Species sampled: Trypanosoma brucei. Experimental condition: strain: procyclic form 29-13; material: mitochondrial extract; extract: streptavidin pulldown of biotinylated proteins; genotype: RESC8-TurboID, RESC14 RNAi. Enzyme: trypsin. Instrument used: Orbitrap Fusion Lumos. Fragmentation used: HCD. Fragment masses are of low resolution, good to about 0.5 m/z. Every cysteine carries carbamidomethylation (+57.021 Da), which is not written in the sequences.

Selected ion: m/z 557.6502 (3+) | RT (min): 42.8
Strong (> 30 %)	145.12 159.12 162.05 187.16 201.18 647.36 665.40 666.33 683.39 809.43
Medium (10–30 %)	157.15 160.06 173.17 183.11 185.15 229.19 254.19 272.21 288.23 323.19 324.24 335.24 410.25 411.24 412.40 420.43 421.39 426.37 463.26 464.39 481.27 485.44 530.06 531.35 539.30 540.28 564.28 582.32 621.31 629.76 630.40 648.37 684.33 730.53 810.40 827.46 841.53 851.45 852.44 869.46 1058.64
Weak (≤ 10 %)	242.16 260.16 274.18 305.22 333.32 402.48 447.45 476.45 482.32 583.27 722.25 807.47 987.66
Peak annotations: 335.24: y(3) +TSK, 531.35: y(5) +PV, 730.53: y(7) +AK, 987.66: y(9) +EQ, 1058.64: y(10) +A, 530.06: y(10)(2+), 629.76: y(12)(2+) +SL, 665.40: y(13)(2+) +A, 722.25: y(14)(2+) +L, 229.19: b(2) +EV, 201.18: a(2)
Putative IDs:
1. EVLASLAEQAKPVTSK (high, 99%)
Calculated mass: 1669.9251 Da; Intensity explained: 20%; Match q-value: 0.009; Protein: Chaperonin Hsp60, mitochondrial, putative (Tb11.01.6680, Q381T1); Precursor neutral mass: 1669.929 Da